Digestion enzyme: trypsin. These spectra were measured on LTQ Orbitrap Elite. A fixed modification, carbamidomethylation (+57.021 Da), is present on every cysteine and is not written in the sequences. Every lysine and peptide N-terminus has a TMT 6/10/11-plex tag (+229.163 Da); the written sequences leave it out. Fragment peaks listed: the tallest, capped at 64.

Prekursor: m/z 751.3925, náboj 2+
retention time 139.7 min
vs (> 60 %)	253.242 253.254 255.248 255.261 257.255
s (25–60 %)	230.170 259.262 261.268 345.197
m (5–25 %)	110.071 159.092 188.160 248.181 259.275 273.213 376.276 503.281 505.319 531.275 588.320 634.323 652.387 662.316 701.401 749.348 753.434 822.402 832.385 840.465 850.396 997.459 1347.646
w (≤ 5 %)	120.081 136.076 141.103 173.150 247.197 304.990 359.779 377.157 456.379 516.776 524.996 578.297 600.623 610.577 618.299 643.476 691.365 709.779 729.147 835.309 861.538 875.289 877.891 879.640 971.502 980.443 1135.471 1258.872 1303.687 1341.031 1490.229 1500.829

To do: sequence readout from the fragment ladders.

With m/z 751.3925 and charge 2+, the precursor has a neutral mass of 1500.770 Da.

y fragments, read from the C-terminus, starting with one water and one proton (19.018):
y1 376.276: +357.258 = K(+229.16)
y2 505.319: +129.043 = E
y3 652.387: +147.068 = F
y4 753.434: +101.047 = T
y5 840.465: +87.031 = S
y6 971.502: +131.037 = M
Gap between the last y ion and the whole peptide (MH+): 530.28 = perhaps D + W, after taking off the terminal +229.16 (order unknown)

Beginning at a proton (1.007), read the b ions from the N-terminus:
b1 345.197: +344.190 = D with the terminal +229.16
b2 531.275: +186.078 = W
b3 662.316: +131.041 = M
b4 749.348: +87.032 = S
b5 850.396: +101.048 = T
b6 997.459: +147.063 = F
From: last b ion; to: whole peptide (MH+ - H2O); difference: 486.31 = perhaps E + K(+229.16) (order unknown)

Record: peptide DWMSTFEK, matched; mass 1500.769 Da, calculated.

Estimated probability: 99%
Fragment matches: F immonium (120.081), W immonium (159.092), whole tag (230.170), b1 (345.197), y1 (376.276), a2 (503.281), y2 (505.319), b2 (531.275), a3 (634.323), y3 (652.387), b3 (662.316), b4 (749.348), y4 (753.434), a5 (822.402), b5-H2O (832.385), y5 (840.465), b5 (850.396), y6 (971.502), b6 (997.459)